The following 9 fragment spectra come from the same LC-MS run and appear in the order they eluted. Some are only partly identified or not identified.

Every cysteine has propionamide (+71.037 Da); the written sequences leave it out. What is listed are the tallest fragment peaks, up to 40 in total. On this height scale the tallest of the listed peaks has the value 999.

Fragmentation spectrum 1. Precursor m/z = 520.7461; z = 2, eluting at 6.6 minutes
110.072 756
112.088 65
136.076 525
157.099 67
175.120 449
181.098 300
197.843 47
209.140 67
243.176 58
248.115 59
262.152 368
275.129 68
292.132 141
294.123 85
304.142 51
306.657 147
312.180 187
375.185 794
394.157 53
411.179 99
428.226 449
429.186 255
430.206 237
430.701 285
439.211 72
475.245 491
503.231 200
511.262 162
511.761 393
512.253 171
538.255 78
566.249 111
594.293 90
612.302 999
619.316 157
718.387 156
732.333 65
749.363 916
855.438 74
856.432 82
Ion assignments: 175.120 y1 +R, 312.180 y2 +H, 475.245 y3 +Y, 612.302 y4 +H, 306.657 y4++, 749.363 y5 +H, 375.185 y5++, 439.211 y6++ +Q, 292.132 b2 +YQ, 429.186 b3 +H, 566.249 b4 +H, 594.293 y4-H2O, 732.333 y5-NH3, 430.701 y6-NH3++, 411.179 b3-H2O, 538.255 a4, 110.072 imm H, 112.088 imm R-NH3, 136.076 imm Y
Assignment: YQHHYHR
Conf.: 0.99
Bonds covered: 6 of 6

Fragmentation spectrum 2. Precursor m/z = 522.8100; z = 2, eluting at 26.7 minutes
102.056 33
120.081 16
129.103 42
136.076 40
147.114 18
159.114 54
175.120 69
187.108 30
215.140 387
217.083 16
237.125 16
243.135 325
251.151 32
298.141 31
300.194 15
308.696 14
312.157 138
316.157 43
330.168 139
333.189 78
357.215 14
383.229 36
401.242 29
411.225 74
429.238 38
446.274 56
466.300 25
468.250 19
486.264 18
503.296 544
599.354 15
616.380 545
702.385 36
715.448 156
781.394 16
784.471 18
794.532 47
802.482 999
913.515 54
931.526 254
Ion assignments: 175.120 y1 +R, 333.189 y3 +SA, 446.274 y4 +I, 503.296 y5 +G, 616.380 y6 +L, 308.696 y6++, 715.448 y7 +V, 802.482 y8 +S, 931.526 y9 +E, 243.135 b2 +IE, 330.168 b3 +S, 429.238 b4 +V, 486.264 y5-NH3, 599.354 y6-NH3, 784.471 y8-H2O, 913.515 y9-H2O, 312.157 b3-H2O, 411.225 b4-H2O, 215.140 a2, 401.242 a4, 159.114 int SV-CO, 187.108 int SV, 217.083 int ES, 300.194 int SVL, 357.215 int SVLG, 102.056 imm E
Assignment: IESVLGISAR
Conf.: 0.99
Bonds covered: 8 of 9

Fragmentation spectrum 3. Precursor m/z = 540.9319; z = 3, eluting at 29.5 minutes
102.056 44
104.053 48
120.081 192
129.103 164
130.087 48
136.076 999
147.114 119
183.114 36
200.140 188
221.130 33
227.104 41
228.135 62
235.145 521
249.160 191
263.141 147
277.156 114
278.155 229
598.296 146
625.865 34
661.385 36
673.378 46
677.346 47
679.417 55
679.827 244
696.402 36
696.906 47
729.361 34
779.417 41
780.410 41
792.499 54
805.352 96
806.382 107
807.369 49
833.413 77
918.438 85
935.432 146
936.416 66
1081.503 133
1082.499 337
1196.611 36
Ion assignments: 147.114 y1 +K, 278.155 y2 +M, 677.346 y6, 806.382 y7 +E, 935.432 y8 +E, 1082.499 y9 +F, 598.296 y10++ +L, 679.827 y11++ +Y, 729.361 y12++ +V, 263.141 b2 +YV, 129.103 y1-H2O, 130.087 y1-NH3, 235.145 a2, 249.160 int YL-CO, 277.156 int YL, 102.056 imm E, 104.053 imm M, 120.081 imm F, 136.076 imm Y
Assignment: YVYLFEEGRADMK
Conf.: 0.99
Bonds covered: 9 of 12

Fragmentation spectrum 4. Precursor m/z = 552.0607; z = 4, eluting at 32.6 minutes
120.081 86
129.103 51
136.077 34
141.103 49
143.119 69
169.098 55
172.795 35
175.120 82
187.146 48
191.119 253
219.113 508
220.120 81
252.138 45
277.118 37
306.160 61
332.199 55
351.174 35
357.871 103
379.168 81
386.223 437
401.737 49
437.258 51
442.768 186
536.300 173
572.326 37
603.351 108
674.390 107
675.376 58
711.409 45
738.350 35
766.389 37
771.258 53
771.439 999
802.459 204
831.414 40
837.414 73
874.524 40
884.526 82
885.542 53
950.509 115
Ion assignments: 175.120 y1 +R, 802.459 y7, 401.737 y7++, 437.258 y8++ +A, 536.300 y10++ +PT, 357.871 y10+++, 219.113 b2 +AF, 738.350 b6, 837.414 b7 +V, 950.509 b8 +L, 191.119 a2, 120.081 imm F
Assignment: AFEKFDVLLAPTAPSPAFKR
Conf.: 0.90
Bonds covered: 8 of 19
Another precursor seems to contribute: AFLPASLVER (2+), giving 332.199 b3, 603.351 y5, 674.390 y6, 771.439 y7, 884.526 y8

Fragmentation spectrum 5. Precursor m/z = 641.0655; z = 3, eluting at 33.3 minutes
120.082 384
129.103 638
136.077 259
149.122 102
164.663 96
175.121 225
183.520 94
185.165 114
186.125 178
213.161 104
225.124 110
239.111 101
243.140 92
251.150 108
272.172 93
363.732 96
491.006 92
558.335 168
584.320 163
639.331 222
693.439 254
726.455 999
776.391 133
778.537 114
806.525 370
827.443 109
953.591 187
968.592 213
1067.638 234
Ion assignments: 175.121 y1 +R, 726.455 y6, 363.732 y6++, 968.592 y9 +GGK, 558.335 y10++ +F, 693.439 b7, 806.525 b8 +I, 953.591 b9 +F, 1067.638 b11 +GG, 778.537 a8, 185.165 int LV-CO, 186.125 int GK, 213.161 int LV, 120.082 imm F
Assignment: AVRPLVGIFGGKPELLVR
Conf.: 0.90
Bonds covered: 6 of 17

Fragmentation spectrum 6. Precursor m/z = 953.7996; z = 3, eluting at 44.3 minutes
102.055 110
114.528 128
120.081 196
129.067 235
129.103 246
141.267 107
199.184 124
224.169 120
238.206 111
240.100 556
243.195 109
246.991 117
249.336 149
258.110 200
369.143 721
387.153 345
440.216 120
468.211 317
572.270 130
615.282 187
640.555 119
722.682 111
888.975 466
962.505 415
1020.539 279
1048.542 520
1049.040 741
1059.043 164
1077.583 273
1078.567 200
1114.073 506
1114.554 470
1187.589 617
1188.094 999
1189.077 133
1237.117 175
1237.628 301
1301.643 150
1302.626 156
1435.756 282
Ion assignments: 1020.539 y9, 1077.583 y10 +G, 1435.756 y13 +TEK, 888.975 y16++ +PLM, 962.505 y17++ +F, 1048.542 y19++ +GD, 1187.589 y21++ +FM, 1237.117 y22++ +V, 1301.643 y23++ +E, 258.110 b2 +EQ, 387.153 b3 +E, 240.100 b2-H2O, 369.143 b3-H2O, 468.211 b4-H2O, 615.282 b5-H2O, 102.055 a1, 129.067 int GA, 120.081 imm F, 1049.040 y19++ iso1, 1188.094 y21++ iso1, 1237.628 y22++ iso1
Assignment: EQEVFMGDFPLMTEKGTFIINGAER
Conf.: 0.90
Bonds covered: 9 of 24

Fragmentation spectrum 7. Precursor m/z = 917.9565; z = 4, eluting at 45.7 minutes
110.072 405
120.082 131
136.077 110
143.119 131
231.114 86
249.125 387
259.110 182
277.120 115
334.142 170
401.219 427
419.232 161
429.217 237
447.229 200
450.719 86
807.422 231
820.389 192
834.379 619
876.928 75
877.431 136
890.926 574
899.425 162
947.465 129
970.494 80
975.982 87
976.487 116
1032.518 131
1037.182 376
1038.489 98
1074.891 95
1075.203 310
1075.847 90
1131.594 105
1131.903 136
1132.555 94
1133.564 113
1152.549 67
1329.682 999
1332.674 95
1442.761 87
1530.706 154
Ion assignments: 807.422 y7, 970.494 y8 +Y, 1133.564 y9 +Y, 1329.682 y11 +PV, 1442.761 y12 +I, 1037.182 y26+++, 1074.891 y27+++ +I, 1131.594 y29+++ +GI, 277.120 b2 +EF, 334.142 b3 +G, 447.229 b4 +I, 1131.903 b29+++, 259.110 b2-H2O, 429.217 b4-H2O, 249.125 a2, 419.232 a4, 110.072 imm H, 120.082 imm F, 136.077 imm Y
Assignment: EFGIIPGVTDREYYTNSFHIPVYYPISSFEK
Conf.: 0.90
Bonds covered: 10 of 30

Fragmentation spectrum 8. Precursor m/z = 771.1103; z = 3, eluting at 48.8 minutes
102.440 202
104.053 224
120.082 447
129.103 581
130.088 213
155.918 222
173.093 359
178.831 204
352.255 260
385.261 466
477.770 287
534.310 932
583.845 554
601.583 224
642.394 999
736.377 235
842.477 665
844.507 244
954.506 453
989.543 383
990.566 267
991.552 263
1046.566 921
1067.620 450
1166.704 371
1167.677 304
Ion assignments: 385.261 y3 +PLR, 642.394 y6 +GSL, 842.477 y8 +AE, 989.543 y9 +F, 1046.566 y10 +G, 477.770 b8++, 1067.620 b9 +L, 534.310 b9++, 583.845 b10++ +V, 120.082 imm F
Assignment: LLQNKEVELVVGFAEGSLPLR
Conf.: 0.90
Bonds covered: 8 of 20

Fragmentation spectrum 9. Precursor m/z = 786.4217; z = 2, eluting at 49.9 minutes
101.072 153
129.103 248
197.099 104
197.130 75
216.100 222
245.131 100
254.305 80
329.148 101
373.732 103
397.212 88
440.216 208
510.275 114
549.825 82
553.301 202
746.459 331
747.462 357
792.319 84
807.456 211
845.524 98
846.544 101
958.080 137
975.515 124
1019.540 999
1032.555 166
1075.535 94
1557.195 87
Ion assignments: 807.456 y7, 1019.540 y9 +PD, 510.275 y9++, 440.216 b4, 553.301 b5 +L, 197.130 a2, 101.072 imm Q
Assignment: (pyro)-QITNLPDGMIFIAR
Conf.: 0.60

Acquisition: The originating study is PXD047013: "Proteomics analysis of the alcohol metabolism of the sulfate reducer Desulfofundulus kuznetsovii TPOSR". Organism(s): Desulfofundulus sp. TPOSR. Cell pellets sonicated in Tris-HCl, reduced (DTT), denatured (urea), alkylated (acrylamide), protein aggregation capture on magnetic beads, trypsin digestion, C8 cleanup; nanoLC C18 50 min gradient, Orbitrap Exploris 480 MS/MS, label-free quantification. Recorded for this sample: strain: TPOSR (DSM 110707); genome: GCF_011393055.1; material: cells; treatment: lactate (20 mM) as electron donor; time: mid-exponential phase. Cleaved with trypsin. Fragment spectra were generated by HCD and measured on Orbitrap Exploris 480.